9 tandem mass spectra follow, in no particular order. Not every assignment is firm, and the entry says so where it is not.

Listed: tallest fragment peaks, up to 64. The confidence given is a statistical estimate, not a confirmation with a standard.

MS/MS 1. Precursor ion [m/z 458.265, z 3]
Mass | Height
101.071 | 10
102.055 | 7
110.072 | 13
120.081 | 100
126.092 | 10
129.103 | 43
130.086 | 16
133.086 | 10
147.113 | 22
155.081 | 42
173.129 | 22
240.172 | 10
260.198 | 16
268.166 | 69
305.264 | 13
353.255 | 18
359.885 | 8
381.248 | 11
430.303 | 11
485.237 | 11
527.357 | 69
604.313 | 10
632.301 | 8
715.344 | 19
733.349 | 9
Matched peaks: 147.113 y1, 260.198 y2, 430.303 y4, 527.357 y5, 485.237 b5, 632.301 b6, 733.349 b7, 129.103 y1-H2O, 130.086 y1-NH3, 715.344 b7-H2O, 604.313 a6, 155.081 internal PG, 268.166 internal LPG, 381.248 internal LPGL, 102.055 E immonium, 120.081 F immonium
Plausible peptides:
1. [Acetyl]-KGAGEFTLPGLLK [70%]
2. anything else [30%]
Neutral mass: 1371.773 Da

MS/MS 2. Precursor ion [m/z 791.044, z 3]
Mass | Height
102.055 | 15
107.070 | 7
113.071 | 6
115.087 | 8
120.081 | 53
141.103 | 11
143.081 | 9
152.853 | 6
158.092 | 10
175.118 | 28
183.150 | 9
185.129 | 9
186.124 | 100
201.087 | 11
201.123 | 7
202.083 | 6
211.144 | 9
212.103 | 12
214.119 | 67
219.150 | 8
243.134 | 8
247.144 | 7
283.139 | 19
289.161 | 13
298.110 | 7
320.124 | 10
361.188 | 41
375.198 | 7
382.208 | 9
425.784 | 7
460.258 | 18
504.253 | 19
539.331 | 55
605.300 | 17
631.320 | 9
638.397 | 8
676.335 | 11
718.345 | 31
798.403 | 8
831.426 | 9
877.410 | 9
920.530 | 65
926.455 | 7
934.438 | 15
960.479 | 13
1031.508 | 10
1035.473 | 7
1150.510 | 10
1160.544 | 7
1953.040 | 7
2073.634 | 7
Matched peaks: 175.118 y1, 289.161 y3, 504.253 y5, 605.300 y6, 676.335 y7, 877.410 y9, 934.438 y10, 1035.473 y11, 1150.510 y12, 214.119 b2, 361.188 b3, 460.258 b4, 158.092 y1-NH3, 186.124 a2, 202.083 internal SN, 219.150 internal VF-CO, 243.134 internal LE, 247.144 internal VF, 320.124 internal GFD, 102.055 E immonium, 120.081 F immonium
Plausible peptides:
1. [Carbamidomethyl]-GVFVLESGFDLDTGSNATSQGGR [75%]
2. anything else [25%]
Neutral mass: 2370.110 Da

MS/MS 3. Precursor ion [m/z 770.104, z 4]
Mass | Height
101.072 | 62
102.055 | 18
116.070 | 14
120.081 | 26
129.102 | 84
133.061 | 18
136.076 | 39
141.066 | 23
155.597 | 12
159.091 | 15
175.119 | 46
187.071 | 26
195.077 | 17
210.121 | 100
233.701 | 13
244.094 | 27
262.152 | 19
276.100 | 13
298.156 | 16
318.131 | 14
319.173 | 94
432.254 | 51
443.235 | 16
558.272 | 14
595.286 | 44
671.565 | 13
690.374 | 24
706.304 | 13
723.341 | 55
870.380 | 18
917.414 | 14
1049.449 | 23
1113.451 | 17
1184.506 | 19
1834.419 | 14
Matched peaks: 175.119 y1, 262.152 y2, 319.173 y3, 432.254 y4, 595.286 y5, 723.341 y6, 870.380 y7, 1113.451 y9, 1184.506 y10, 443.235 b3, 558.272 b4, 298.156 b2-NH3, 187.071 internal AD, 244.094 internal QD, 276.100 internal QM[Oxidation], 318.131 internal STE, 101.072 Q immonium, 102.055 E immonium, 136.076 Y immonium, 159.091 W immonium
Plausible peptides:
1. KWQDQSGQDKYSTEIVADQM[Oxidation]QM[Dioxidation]LGSR [40%]
2. anything else [60%]
Neutral mass: 3076.387 Da

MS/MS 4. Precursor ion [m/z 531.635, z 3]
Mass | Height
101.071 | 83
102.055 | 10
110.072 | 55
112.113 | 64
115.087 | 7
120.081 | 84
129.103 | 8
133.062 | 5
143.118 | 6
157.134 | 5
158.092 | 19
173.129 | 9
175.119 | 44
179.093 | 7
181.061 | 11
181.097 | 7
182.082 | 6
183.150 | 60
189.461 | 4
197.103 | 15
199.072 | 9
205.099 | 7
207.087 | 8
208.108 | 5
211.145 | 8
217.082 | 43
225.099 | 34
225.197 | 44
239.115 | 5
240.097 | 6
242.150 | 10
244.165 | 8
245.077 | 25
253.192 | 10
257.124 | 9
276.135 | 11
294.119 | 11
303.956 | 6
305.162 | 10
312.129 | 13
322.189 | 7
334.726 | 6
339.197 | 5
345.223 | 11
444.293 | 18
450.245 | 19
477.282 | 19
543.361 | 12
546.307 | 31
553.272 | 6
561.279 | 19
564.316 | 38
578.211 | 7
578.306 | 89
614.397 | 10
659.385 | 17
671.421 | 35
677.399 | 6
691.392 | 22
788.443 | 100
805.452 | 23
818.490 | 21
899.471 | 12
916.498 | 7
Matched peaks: 175.119 y1, 322.189 y2, 450.245 y3, 578.306 y4, 691.392 y5, 788.443 y6, 916.498 y7, 253.192 b2, 477.282 b4, 564.316 b5, 677.399 b6, 805.452 b7, 158.092 y1-NH3, 305.162 y2-NH3, 561.279 y4-NH3, 899.471 y7-NH3, 546.307 b5-H2O, 659.385 b6-H2O, 112.113 a1, 225.197 a2, 183.150 internal PI-CO, 197.103 internal SH-CO, 207.087 internal SH-H2O, 211.145 internal PI, 225.099 internal SH, 242.150 internal IQ, 257.124 internal QQ, 276.135 internal QF, 294.119 internal SHS-H2O, 312.129 internal SHS, 101.071 Q immonium, 110.072 H immonium, 120.081 F immonium
Plausible peptides:
1. [Delta:H(2)C(2)]-LLSHSIQPIQQFR [90%]
Calculated mass: 1591.8835 Da
Backbone bonds with an ion: 10 of 12
Taxon: Cupriavidus necator
Neutral mass: 1591.883 Da

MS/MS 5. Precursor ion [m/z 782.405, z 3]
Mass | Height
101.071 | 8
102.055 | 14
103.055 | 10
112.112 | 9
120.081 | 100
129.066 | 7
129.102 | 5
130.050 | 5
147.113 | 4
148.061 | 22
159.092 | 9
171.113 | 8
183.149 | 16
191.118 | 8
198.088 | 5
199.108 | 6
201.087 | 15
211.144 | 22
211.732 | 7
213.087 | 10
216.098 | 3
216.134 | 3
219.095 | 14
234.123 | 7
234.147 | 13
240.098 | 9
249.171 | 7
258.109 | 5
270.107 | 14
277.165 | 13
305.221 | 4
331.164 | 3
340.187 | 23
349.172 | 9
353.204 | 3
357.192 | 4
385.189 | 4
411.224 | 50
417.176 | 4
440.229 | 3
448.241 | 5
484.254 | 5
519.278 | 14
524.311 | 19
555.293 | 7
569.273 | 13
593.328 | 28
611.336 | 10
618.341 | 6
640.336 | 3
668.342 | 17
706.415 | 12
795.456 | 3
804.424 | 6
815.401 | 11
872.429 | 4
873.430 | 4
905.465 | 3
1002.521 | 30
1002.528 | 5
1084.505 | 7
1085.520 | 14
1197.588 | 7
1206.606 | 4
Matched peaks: 147.113 y1, 234.147 y2, 349.172 y3, 448.241 y4, 519.278 y5, 618.341 y6, 804.424 y7, 905.465 y8, 1002.528 y9, 1206.606 y11, 211.144 b2, 340.187 b3, 411.224 b4, 524.311 b5, 611.336 b6, 795.456 b8, 129.102 y1-H2O, 216.134 y2-H2O, 331.164 y3-H2O, 593.328 b6-H2O, 706.415 b7-H2O, 112.112 a1, 183.149 a2, 171.113 internal VA, 198.088 internal QS-H2O, 199.108 internal PT, 201.087 internal AE, 216.098 internal QS, 240.098 internal EQ-H2O, 258.109 internal EQ, 357.192 internal WVA, 385.189 internal PTW, 484.254 internal PTWV, 555.293 internal PTWVA, 101.071 Q immonium, 102.055 E immonium, 120.081 F immonium, 159.092 W immonium
Plausible peptides:
1. [Delta:H(2)C(2)]-IAEALSLAEQSGFPTWVAVDSK [90%]
Calculated mass: 2344.1951 Da
Backbone bonds with an ion: 16 of 21
Taxon: Cupriavidus necator
Neutral mass: 2344.193 Da

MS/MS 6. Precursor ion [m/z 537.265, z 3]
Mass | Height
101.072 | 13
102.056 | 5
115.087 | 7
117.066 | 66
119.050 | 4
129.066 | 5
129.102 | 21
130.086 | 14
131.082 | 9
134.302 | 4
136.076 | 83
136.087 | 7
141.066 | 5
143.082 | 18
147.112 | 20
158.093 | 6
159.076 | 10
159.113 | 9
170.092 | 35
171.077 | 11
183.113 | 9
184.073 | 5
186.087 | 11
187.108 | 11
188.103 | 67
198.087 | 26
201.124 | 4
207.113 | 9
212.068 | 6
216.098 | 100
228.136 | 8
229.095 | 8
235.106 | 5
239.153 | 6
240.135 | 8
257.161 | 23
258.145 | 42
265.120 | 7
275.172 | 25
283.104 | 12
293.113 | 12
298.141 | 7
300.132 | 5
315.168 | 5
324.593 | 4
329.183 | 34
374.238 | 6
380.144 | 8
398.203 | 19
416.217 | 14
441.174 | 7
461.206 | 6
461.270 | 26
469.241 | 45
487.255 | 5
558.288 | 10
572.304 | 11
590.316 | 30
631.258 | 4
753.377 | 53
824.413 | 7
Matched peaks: 147.112 y1, 275.172 y2, 374.238 y3, 461.270 y4, 590.316 y5, 753.377 y6, 824.413 y7, 216.098 b2, 329.183 b3, 416.217 b4, 487.255 b5, 558.288 b6, 129.102 y1-H2O, 130.086 y1-NH3, 257.161 y2-H2O, 258.145 y2-NH3, 572.304 y5-H2O, 198.087 b2-H2O, 398.203 b4-H2O, 469.241 b5-H2O, 117.066 a1, 188.103 a2, 115.087 internal AA-CO, 131.082 internal SA-CO, 141.066 internal SA-H2O, 143.082 internal AA, 158.093 internal AN-CO, 159.076 internal SA, 159.113 internal SV-CO, 183.113 internal IS-H2O, 186.087 internal AN, 187.108 internal SV, 201.124 internal IS, 207.113 internal AY-CO, 228.136 internal VQ, 229.095 internal NN, 235.106 internal AY, 265.120 internal YE-CO, 293.113 internal YE, 300.132 internal ANN, 315.168 internal SVQ, 380.144 internal YES, 101.072 Q immonium, 102.056 E immonium, 136.076 Y immonium
Plausible peptides:
1. [Carbamidomethyl]-SAISAANNAYESVQK [75%]
2. anything else [25%]
Neutral mass: 1608.773 Da

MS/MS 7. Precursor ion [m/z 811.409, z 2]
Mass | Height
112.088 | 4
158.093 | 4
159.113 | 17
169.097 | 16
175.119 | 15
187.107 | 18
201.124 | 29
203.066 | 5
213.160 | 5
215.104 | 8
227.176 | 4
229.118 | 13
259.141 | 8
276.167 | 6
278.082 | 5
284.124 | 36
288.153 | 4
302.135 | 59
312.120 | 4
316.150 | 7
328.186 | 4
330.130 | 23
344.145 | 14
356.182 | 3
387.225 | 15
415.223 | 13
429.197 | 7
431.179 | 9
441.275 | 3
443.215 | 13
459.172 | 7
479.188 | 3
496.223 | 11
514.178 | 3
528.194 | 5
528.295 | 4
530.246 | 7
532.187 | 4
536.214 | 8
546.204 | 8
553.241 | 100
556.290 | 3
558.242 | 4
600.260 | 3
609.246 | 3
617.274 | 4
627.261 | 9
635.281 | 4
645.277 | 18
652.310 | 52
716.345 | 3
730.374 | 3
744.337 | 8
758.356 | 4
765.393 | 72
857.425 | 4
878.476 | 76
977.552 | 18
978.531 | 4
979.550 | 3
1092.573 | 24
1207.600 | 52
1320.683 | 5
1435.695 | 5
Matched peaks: 175.119 y1, 276.167 y2, 496.223 y4, 553.241 y5, 652.310 y6, 765.393 y7, 878.476 y8, 977.552 y9, 1092.573 y10, 1207.600 y11, 1320.683 y12, 187.107 b2, 302.135 b3, 415.223 b4, 530.246 b5, 645.277 b6, 744.337 b7, 857.425 b8, 158.093 y1-NH3, 259.141 y2-NH3, 479.188 y4-NH3, 536.214 y5-NH3, 635.281 y6-NH3, 169.097 b2-H2O, 284.124 b3-H2O, 627.261 b6-H2O, 159.113 a2, 387.225 a4, 617.274 a6, 716.345 a7, 201.124 internal DI-CO, 203.066 internal SD, 213.160 internal VI, 215.104 internal DV, 227.176 internal IL, 229.118 internal DI, 278.082 internal GGM[Dioxidation], 316.150 internal SDI, 328.186 internal DVI, 330.130 internal DDV, 344.145 internal DID, 431.179 internal SDID, 443.215 internal IDDV, 459.172 internal DIDD, 112.088 R-NH3 immonium
Plausible peptides:
1. VSDIDDVILVGGM[Dioxidation]TR [80%]
2. anything else [20%]
Neutral mass: 1620.803 Da

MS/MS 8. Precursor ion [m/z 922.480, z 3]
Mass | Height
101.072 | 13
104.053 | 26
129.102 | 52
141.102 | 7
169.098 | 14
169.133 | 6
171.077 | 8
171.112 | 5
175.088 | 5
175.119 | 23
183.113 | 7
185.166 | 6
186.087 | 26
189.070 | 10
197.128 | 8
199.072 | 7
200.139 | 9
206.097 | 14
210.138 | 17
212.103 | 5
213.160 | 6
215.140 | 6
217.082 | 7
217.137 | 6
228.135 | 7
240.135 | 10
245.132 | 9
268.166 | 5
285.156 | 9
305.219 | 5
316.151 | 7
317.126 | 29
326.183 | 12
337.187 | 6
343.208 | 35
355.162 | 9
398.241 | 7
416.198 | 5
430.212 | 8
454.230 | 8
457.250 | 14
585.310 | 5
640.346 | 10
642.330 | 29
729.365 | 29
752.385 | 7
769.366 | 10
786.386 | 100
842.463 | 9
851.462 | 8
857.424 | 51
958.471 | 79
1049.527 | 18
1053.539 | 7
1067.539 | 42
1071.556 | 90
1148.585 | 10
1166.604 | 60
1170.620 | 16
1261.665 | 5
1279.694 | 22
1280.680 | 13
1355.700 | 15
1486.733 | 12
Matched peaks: 175.119 y1, 343.208 y3, 457.250 y4, 585.310 y5, 642.330 y6, 729.365 y7, 786.386 y8, 857.424 y9, 958.471 y10, 1071.556 y11, 1170.620 y12, 1355.700 y14, 1486.733 y15, 171.077 b2, 398.241 b4, 752.385 b7, 851.462 b8, 1067.539 b10, 1166.604 b11, 1279.694 b12, 640.346 b12(2+), 326.183 y3-NH3, 769.366 y8-NH3, 1053.539 y11-H2O, 1280.680 y13-H2O, 1049.527 b10-H2O, 1148.585 b11-H2O, 1261.665 b12-H2O, 141.102 internal PA-CO, 169.098 internal PA, 185.166 internal VI-CO, 186.087 internal GQ, 189.070 internal MG, 197.128 internal LT-H2O, 199.072 internal SE-H2O, 200.139 internal QV-CO, 212.103 internal NP, 213.160 internal VI, 215.140 internal LT, 217.082 internal SE, 217.137 internal IM-CO, 228.135 internal QV, 245.132 internal IM, 285.156 internal GQV, 316.151 internal VSE, 317.126 internal MGQ, 355.162 internal PEQ, 416.198 internal MGQV, 430.212 internal IMGQ, 454.230 internal PEQV, 101.072 Q immonium, 104.053 M immonium
Plausible peptides:
1. [Acetyl]-AGVKPEQVSEVIMGQVLTAGSGQNPAR [70%]
2. AGVK[Acetyl]PEQVSEVIMGQVLTAGSGQNPAR [15%]
3. anything else [15%]
Taxon: Cupriavidus necator
Neutral mass: 2764.418 Da

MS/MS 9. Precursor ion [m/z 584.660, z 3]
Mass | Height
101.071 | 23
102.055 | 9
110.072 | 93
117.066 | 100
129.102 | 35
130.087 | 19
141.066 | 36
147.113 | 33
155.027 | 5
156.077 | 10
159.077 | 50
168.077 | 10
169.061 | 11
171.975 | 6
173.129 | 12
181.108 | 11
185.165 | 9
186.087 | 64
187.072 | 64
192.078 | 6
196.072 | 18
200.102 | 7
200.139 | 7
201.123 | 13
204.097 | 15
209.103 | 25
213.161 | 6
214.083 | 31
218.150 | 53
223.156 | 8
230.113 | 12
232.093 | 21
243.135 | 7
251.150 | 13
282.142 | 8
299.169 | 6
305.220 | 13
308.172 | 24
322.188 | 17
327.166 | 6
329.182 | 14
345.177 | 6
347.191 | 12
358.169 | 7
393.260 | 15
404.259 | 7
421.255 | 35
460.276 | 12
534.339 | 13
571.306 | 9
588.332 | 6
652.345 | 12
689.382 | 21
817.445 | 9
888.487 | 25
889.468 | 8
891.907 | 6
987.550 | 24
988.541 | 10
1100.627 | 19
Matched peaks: 147.113 y1, 218.150 y2, 347.191 y3, 460.276 y4, 588.332 y5, 689.382 y6, 817.445 y7, 888.487 y8, 987.550 y9, 1100.627 y10, 232.093 b2, 345.177 b3, 652.345 b6, 129.102 y1-H2O, 130.087 y1-NH3, 200.139 y2-H2O, 201.123 y2-NH3, 329.182 y3-H2O, 571.306 y5-NH3, 214.083 b2-H2O, 327.166 b3-H2O, 117.066 a1, 204.097 a2, 181.108 internal AH-CO, 185.165 internal LV-CO, 200.102 internal AQ, 209.103 internal AH, 213.161 internal LV, 223.156 internal HL-CO, 230.113 internal QT, 243.135 internal LE, 251.150 internal HL, 299.169 internal VAQ, 308.172 internal VAH, 322.188 internal AHL, 421.255 internal LVAH, 101.071 Q immonium, 102.055 E immonium, 110.072 H immonium
Plausible peptides:
1. [Carbamidomethyl]-SSLVAHLVAQTQLEAK [75%]
2. anything else [25%]
Neutral mass: 1750.958 Da

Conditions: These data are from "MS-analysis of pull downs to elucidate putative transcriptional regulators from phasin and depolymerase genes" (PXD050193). In terms of species, the sample is from Cupriavidus necator H16. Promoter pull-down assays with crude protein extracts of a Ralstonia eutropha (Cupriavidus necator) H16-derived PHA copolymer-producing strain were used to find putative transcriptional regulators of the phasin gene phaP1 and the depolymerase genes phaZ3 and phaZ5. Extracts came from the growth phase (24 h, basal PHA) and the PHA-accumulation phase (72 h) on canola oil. Biotinylated promoter DNA on streptavidin magnetic beads pulled down proteins from French-press lysates. Eluates were separated by SDS-PAGE, then in-gel reduced, alkylated and trypsin-digested, and desalted on C18 StageTips. Analysis used a 50 cm C18 nanoLC column on a Q Exactive HF, DDA top10 HCD. Digest: trypsin. Tandem mass spectra were obtained on Q Exactive HF. Processing: isotope clusters collapsed and converted to charge 1; other peaks left as measured.